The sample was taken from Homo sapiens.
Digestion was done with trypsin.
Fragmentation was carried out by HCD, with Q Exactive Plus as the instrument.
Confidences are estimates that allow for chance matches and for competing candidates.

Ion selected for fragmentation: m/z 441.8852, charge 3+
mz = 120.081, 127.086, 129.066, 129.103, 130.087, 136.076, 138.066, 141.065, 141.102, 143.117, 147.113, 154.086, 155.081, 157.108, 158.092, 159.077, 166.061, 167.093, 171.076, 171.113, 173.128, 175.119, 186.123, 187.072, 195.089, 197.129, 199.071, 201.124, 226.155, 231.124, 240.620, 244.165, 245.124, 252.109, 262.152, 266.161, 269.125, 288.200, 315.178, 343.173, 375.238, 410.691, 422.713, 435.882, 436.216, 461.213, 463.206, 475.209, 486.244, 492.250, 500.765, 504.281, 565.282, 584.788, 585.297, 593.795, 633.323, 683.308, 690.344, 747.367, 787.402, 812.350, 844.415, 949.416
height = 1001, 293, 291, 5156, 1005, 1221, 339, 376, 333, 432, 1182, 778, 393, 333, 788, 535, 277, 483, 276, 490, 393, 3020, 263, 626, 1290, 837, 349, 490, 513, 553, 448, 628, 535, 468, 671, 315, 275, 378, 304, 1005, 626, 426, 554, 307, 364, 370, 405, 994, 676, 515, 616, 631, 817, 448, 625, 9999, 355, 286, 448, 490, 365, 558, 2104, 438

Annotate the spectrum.
175.119: y1 +R | 262.152: y2 +S | 375.238: y3 +L | 504.281: y4 +E | 633.323: y5 +E | 690.344: y6 +G | 747.367: y7 +G | 844.415: y8 +P | 422.713: y8^2 | 500.765: y9^2 +R | 565.282: y10^2 +E | 593.795: y11^2 +G | 195.089: b2 +HG | 240.620: b4^2 +ER | 410.691: b8^2 | 949.416: b9 +E | 475.209: b9^2 | 157.108: y1-H2O | 158.092: y1-NH3 | 245.124: y2-NH3 | 492.250: y9-NH3^2 | 584.788: y11-H2O^2 | 463.206: b4-NH3 | 167.093: a2 | 435.882: prec-H2O^3 | 436.216: prec-NH3^3 | 127.086: internal-PG-CO | 155.081: internal-PG | 159.077: internal-GE-CO | 173.128: internal-LS-CO | 187.072: internal-GE | 201.124: internal-LS | 343.173: internal-GER

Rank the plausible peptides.
HGERPGGEELSR (99%)

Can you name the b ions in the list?
b2, b4, b8 and b9.

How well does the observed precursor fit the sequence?
We calculate m/z 441.8849, so the error is +0.8 ppm.

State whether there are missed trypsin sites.
None present.